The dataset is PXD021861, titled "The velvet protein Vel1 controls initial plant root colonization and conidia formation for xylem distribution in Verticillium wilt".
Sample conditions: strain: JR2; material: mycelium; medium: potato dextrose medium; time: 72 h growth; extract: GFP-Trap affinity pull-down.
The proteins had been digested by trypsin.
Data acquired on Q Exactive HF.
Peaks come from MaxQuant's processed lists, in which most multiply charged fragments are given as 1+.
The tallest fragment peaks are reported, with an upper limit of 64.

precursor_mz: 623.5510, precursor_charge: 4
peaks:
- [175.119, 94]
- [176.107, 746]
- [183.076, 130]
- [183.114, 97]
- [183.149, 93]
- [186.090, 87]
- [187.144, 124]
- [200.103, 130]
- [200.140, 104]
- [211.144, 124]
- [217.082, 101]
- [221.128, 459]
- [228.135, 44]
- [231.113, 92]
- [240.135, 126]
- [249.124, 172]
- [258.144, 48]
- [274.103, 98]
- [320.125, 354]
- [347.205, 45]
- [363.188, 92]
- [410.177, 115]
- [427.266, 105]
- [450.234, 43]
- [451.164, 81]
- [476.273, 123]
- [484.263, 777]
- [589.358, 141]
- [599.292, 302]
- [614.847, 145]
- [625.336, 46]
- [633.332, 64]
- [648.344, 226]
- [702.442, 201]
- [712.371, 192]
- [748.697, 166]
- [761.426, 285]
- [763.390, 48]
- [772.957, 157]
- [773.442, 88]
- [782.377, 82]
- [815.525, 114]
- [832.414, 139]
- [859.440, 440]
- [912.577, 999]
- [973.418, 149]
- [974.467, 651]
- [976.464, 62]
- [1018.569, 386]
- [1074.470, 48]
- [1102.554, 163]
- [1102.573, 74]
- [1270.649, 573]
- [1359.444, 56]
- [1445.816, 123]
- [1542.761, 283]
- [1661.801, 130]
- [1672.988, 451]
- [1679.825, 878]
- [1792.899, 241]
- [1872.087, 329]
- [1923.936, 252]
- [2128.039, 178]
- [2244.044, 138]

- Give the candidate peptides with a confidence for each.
  FTDGFMIHSGQPAKDFIDHATR
How sure: 99%
Lower-ranked matches: nothing close

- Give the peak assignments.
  {"175.119": "y1", "200.140": "int(AK)", "217.082": "int(TD)", "221.128": "a2", "231.113": "b2-H2O", "249.124": "b2", "274.103": "int(TDG)", "320.125": "int(DGF)", "347.205": "y3", "410.177": "int(HSGQ)", "451.164": "int(DGFM)", "484.263": "y4", "599.292": "y5", "712.371": "y6", "859.440": "y7", "974.467": "y8", "1102.573": "y9", "1270.649": "y11", "1542.761": "y14", "1661.801": "y15-H2O", "1679.825": "y15", "1792.899": "y16", "1923.936": "y17", "2128.039": "y19"}

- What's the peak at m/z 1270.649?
  mz=1270.649; ion=y11; description=the last 11 residues (PAKDFIDHATR), charge 1+

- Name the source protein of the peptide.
  40S ribosomal protein S3 (BJF96_g4548, A0A2J8CNG2), residues 155 to 176.

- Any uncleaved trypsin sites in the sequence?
  1, C-terminal to K14.